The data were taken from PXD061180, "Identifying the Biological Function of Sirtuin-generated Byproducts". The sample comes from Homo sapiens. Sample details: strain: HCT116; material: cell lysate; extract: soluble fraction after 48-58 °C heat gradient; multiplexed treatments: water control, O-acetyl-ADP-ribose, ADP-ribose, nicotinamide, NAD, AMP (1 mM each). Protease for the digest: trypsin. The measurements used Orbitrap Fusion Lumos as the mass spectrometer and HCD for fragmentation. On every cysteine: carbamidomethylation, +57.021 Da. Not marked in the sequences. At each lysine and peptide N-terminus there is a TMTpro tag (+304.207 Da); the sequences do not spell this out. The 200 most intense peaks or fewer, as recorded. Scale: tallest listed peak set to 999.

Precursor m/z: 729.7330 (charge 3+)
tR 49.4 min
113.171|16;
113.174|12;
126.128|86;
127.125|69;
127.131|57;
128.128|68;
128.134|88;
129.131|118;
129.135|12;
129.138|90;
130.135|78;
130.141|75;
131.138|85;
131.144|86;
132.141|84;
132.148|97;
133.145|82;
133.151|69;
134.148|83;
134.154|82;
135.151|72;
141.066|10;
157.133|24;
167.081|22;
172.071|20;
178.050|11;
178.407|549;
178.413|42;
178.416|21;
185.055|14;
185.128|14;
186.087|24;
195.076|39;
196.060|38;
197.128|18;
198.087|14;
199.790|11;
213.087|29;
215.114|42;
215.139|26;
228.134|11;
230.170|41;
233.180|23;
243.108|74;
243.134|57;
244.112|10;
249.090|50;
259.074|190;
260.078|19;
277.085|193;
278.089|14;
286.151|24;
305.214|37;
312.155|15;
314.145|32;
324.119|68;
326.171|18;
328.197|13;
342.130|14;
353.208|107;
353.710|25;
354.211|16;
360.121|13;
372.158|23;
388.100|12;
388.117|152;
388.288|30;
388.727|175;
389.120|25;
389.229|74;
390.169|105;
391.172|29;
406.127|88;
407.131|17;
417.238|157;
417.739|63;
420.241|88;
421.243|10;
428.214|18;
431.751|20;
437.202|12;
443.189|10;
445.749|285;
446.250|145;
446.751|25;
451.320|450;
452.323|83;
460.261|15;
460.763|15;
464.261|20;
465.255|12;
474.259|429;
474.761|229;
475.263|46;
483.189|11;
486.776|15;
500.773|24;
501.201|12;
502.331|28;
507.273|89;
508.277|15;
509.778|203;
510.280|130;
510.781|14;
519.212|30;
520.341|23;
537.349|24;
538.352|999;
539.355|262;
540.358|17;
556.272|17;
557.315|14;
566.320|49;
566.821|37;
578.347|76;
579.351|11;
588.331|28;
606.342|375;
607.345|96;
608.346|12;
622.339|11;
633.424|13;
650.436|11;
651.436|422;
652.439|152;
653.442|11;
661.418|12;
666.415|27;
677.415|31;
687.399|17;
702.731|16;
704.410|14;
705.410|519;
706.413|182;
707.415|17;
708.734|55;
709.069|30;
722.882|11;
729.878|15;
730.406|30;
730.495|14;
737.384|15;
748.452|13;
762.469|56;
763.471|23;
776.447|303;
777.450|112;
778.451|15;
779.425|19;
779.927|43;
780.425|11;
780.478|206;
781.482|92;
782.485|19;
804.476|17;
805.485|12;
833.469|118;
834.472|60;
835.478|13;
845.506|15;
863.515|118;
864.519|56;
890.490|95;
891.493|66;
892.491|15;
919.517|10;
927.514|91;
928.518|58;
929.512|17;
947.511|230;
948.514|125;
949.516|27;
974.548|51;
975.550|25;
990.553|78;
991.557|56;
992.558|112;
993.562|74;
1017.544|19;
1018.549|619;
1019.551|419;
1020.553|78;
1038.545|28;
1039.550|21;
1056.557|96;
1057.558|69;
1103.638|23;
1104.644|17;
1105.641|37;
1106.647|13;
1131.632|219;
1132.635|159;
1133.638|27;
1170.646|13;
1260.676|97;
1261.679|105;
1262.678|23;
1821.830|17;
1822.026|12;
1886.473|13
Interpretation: DSVVAGGGAIEM[+15.9949]ELSK
Certainty: 99%
Molecular formula: C81[13C]14H161N19[15N]4O32S
Mass error: +1.0 ppm
Share of listed intensity explained: 72%
Bond coverage: 15 of 15
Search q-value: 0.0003
Protein match: T-complex protein 1 subunit eta (CCT7, Q99832)
Protein positions: 403-418
Species: Homo sapiens
Peak annotations:
451.320  y1
538.352  y2
651.436  y3
780.478  y4
927.514  y5
464.261  y5++
1056.557  y6
420.241  b1
507.273  b2
606.342  b3
705.410  b4
776.447  b5
833.469  b6
890.490  b7
947.511  b8
1018.549  b9
1131.632  b10
1260.676  b11
520.341  y2-H2O
633.424  y3-H2O
762.469  y4-H2O
863.515  y5-CH4SO
992.558  y6-CH4SO
1038.545  y6-H2O
1105.641  y7-CH4SO
588.331  b3-H2O
687.399  b4-H2O
578.347  a3
677.415  a4
748.452  a5
919.517  a8
990.553  a9
1103.638  a10
157.133  int AI-CO
172.071  int GGG
185.128  int AI
186.087  int AGG
215.139  int IE-CO
228.134  int VAG
243.108  int AGGG
243.134  int IE
249.090  int EM[+15.9949]-CO
259.074  int EM[+15.9949]-H2O
277.085  int EM[+15.9949]
372.158  int IEM[+15.9949]-H2O
388.117  int EM[+15.9949]E-H2O
390.169  int IEM[+15.9949]
406.127  int EM[+15.9949]E
519.212  int IEM[+15.9949]E
305.214  whole tag
126.128  reporter ion
127.125  reporter ion
127.131  reporter ion
128.128  reporter ion
128.134  reporter ion
129.131  reporter ion
129.135  reporter ion
129.138  reporter ion
130.135  reporter ion
130.141  reporter ion
131.138  reporter ion
131.144  reporter ion
132.141  reporter ion
132.148  reporter ion
133.145  reporter ion
133.151  reporter ion
134.148  reporter ion
134.154  reporter ion
135.151  reporter ion
244.112  int AGGG M+1
260.078  int EM[+15.9949]-H2O M+1
278.089  int EM[+15.9949] M+1
389.120  int EM[+15.9949]E-H2O M+1
391.172  int IEM[+15.9949] M+1
407.131  int EM[+15.9949]E M+1
421.243  b1 M+1
452.323  y1 M+1
508.277  b2 M+1
539.355  y2 M+1
540.358  y2 M+2
579.351  a3 M+1
607.345  b3 M+1
608.346  b3 M+2
652.439  y3 M+1
653.442  y3 M+2
706.413  b4 M+1
707.415  b4 M+2
763.471  y4-H2O M+1
777.450  b5 M+1
778.451  b5 M+2
781.482  y4 M+1
782.485  y4 M+2
834.472  b6 M+1
835.478  b6 M+2
864.519  y5-CH4SO M+1
891.493  b7 M+1
892.491  b7 M+2
928.518  y5 M+1
948.514  b8 M+1
949.516  b8 M+2
991.557  a9 M+1
993.562  y6-CH4SO M+1
1019.551  b9 M+1
1020.553  b9 M+2
1039.550  y6-H2O M+1
1057.558  y6 M+1
1104.644  a10 M+1
1106.647  y7-CH4SO M+1
1132.635  b10 M+1
1133.638  b10 M+2
1261.679  b11 M+1
1262.678  b11 M+2